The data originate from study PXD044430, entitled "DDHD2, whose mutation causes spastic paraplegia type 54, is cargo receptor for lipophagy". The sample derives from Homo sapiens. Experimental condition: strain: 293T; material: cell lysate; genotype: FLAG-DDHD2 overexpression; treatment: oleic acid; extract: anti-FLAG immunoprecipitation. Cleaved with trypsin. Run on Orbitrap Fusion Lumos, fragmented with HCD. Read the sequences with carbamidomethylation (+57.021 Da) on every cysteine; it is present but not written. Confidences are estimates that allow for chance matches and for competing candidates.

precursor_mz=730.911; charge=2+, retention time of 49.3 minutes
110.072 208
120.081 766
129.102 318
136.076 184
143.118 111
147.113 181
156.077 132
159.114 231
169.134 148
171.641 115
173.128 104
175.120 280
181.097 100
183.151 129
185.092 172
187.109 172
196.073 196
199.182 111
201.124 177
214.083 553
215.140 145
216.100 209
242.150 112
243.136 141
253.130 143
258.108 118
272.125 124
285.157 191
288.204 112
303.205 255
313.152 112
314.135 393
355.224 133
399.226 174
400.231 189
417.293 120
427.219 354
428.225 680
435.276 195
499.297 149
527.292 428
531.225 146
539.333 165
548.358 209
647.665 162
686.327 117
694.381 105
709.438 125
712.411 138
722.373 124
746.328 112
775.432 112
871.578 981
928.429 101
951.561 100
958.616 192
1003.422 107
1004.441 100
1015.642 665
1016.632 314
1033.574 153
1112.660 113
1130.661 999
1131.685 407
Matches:
1. GSSVDGSPLLLFLR [0.99]
PTMs: none
Share of listed intensity explained: 36%
Bonds covered: 8 of 13
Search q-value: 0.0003
Neutral mass: 1459.807 Da
Residues the ladder does not order: G1-V4, P8-L10
Assigned peaks: 120.081 is immonium F; 175.120 is y1; 214.083 is b3-H2O; 272.125 is internal VDG; 288.204 is y2; 313.152 is b4-H2O; 435.276 is y3; 548.358 is y4; 871.578 is y7; 958.616 is y8; 1015.642 is y9; 1112.660 is y10-H2O; 1130.661 is y10